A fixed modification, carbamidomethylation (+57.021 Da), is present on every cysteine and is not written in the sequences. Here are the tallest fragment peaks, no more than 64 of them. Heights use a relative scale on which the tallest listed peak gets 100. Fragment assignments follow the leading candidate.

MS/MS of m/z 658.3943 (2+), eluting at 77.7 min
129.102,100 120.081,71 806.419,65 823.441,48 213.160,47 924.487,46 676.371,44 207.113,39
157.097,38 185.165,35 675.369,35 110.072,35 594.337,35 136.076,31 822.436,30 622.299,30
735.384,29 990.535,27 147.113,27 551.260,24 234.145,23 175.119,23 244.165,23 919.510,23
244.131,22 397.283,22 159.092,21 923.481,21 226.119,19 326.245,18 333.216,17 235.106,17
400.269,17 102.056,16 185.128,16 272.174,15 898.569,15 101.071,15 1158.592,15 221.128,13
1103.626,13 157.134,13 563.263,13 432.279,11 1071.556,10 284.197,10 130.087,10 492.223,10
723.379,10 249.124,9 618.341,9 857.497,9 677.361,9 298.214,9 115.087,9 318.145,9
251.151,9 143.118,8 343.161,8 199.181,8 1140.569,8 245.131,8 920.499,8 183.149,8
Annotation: no assignments
Candidates, best first: unassigned
Observed mass: 1314.774 Da

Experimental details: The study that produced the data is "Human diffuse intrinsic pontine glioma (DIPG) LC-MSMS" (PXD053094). The sample is from Homo sapiens. Sample details: material: anti-Flag immunoprecipitate from whole-cell lysate; extract: Flag affinity pull-down, SDS-PAGE gel bands. The sample was digested using trypsin. Note that the data were acquired on Q Exactive HF with HCD fragmentation.